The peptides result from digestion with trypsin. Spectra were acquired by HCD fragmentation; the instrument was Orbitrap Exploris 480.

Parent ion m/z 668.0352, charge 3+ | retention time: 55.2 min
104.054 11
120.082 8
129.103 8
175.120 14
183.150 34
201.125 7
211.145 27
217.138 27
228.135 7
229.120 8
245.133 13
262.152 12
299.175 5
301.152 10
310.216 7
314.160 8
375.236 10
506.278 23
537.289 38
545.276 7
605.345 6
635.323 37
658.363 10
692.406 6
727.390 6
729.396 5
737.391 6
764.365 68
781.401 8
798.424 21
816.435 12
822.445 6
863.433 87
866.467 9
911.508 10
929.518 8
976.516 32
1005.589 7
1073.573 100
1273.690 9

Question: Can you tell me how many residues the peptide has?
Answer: 18 amino acid residues.

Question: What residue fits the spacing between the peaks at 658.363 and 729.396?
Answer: Observed difference: 71.033. Matching residue: alanine (A). Residue mass: 71.037.

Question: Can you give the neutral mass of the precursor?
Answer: Applying (m/z − 1.00728) × 3 yields 2001.084 Da.

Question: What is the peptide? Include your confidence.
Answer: MLSVNLASLPIVEEMISR
Confidence: 0.99

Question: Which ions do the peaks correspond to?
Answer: 104.054: imm(M) | 175.120: y_1+ | 183.150: internal LP-CO | 201.125: internal LS | 211.145: internal LP | 217.138: a_2+ | 228.135: internal NL | 229.120: internal VE | 245.133: b_2+ | 262.152: y_2+ | 299.175: internal NLA | 301.152: internal SVN | 310.216: internal PIV | 375.236: y_3+ | 506.278: y_4+ | 537.289: y_9++ | 545.276: b_5+ | 635.323: y_5+ | 658.363: b_6+ | 729.396: b_7+ | 764.365: y_6+ | 798.424: b_8-H2O+ | 816.435: b_8+ | 863.433: y_7+ | 911.508: b_9-H2O+ | 929.518: b_9+ | 976.516: y_8+ | 1073.573: y_9+ | 1273.690: y_11+

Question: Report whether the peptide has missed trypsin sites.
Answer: Zero missed sites.

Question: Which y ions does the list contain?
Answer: y1, y2, y3, y4, y5, y6, y7, y8, y9 and y11.

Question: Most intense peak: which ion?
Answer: The peak at m/z 1073.573 comes from y_9+, that is, the last 9 residues (PIVEEMISR), charge 1+.

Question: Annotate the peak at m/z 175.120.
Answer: The peak at m/z 175.120 comes from y_1+, that is, the last residue (R), charge 1+.